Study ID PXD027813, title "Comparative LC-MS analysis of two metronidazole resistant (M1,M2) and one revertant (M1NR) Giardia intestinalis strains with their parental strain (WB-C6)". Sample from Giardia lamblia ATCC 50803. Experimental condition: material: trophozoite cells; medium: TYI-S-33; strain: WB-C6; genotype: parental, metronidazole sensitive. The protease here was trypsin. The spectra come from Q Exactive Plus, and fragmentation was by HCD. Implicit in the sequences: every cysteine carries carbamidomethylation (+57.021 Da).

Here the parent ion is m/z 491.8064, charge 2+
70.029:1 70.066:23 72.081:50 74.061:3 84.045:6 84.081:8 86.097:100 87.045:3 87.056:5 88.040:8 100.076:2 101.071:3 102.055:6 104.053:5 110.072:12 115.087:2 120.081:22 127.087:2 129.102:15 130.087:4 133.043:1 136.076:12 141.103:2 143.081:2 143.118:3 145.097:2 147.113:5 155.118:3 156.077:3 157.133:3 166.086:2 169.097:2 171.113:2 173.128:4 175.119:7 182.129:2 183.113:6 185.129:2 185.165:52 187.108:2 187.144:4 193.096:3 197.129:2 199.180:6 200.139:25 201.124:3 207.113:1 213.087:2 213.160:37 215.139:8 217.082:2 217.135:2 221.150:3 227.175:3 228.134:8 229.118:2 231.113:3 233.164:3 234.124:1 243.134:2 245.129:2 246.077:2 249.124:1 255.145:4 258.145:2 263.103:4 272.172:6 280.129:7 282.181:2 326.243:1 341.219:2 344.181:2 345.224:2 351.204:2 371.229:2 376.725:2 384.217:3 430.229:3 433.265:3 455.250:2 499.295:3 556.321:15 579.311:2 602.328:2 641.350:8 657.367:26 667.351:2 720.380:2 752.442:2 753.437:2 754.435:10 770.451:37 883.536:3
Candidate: VLLTGNLPR (0.95)
Mass error: +1.2 ppm | Backbone bonds with an ion: 7 of 8 | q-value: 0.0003 | Protein: 4-alpha-glucanotransferase (GL50803_008978, A0A644F3Y1) | Residues: 257-265 | Organism: Giardia intestinalis | Measured neutral mass: 981.598 Da | Residues whose order the peaks leave open: N6-L7
Peak labels: 175.12 -> y1 | 272.17 -> y2 | 499.30 -> y4 | 556.32 -> y5 | 657.37 -> y6 | 770.45 -> y7 | 883.54 -> y8 | 213.16 -> b2 | 326.24 -> b3 | 255.15 -> y2-NH3 | 752.44 -> y7-H2O | 376.73 -> y7-H2O++ | 433.27 -> y8-H2O++ | 185.17 -> a2 | 187.14 -> int. LT-CO | 197.13 -> int. LT-H2O | 199.18 -> int. LL-CO | 200.14 -> int. NL-CO | 215.14 -> int. LT | 227.18 -> int. LL | 228.13 -> int. NL | 70.07 -> P immonium | 72.08 -> V immonium | 74.06 -> T immonium | 86.10 -> L/I immonium | 87.06 -> N immonium